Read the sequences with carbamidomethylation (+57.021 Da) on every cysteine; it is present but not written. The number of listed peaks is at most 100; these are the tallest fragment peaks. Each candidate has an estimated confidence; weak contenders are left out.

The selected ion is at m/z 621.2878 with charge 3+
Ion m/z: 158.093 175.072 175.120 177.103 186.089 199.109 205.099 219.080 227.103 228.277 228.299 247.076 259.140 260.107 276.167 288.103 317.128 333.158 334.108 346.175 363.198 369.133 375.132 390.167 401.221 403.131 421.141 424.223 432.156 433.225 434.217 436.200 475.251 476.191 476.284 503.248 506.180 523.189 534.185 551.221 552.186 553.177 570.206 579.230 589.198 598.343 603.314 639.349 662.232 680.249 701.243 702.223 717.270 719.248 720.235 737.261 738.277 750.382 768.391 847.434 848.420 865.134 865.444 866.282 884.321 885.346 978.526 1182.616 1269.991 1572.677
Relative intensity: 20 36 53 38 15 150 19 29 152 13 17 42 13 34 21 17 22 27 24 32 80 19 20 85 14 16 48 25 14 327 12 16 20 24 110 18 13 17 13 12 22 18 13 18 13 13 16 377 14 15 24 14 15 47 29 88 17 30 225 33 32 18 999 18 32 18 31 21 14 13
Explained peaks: 175.12 y1, 276.17 y2, 363.20 y3, 476.28 y4, 639.35 y5, 768.39 y6, 865.44 y7, 433.23 y7^2, 978.53 y8, 1182.62 y10, 175.07 b2, 421.14 b4, 552.19 b5, 737.26 b7, 884.32 b8, 158.09 y1-NH3, 259.14 y2-NH3, 346.18 y3-NH3, 750.38 y6-H2O, 847.43 y7-H2O, 848.42 y7-NH3, 424.22 y7-H2O^2, 288.10 b3-H2O, 403.13 b4-H2O, 662.23 b6-H2O, 719.25 b7-H2O, 720.24 b7-NH3, 177.10 internal-GF-CO, 186.09 internal-QG, 199.11 internal-PE-CO, 205.10 internal-GF, 219.08 internal-SM, 227.10 internal-PE, 247.08 internal-MD, 260.11 internal-MQ, 317.13 internal-MQG, 333.16 internal-QGF, 334.11 internal-SMD, 375.13 internal-DMQ, 390.17 internal-PEY, 432.16 internal-DMQG, 503.25 internal-IPEY
Assignment: SSMDMQGFIPEYLSTR
Assignment confidence: 99%
Elemental formula: C80H124N20O27S2
Calculated monoisotopic mass: 1860.8386 Da
Precursor mass error: +1.6 ppm
Explained intensity: 89%
Cleavages seen: 13 of 15
Precursor neutral mass: 1860.842 Da

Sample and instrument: Sample species: Bombyx mori. Sample conditions: material: whole animal; time: pupa, day 3 post-pupation; stage: pupa. Proteins were cut into peptides with trypsin. Acquisition details: instrument Orbitrap Exploris 480, fragmentation HCD.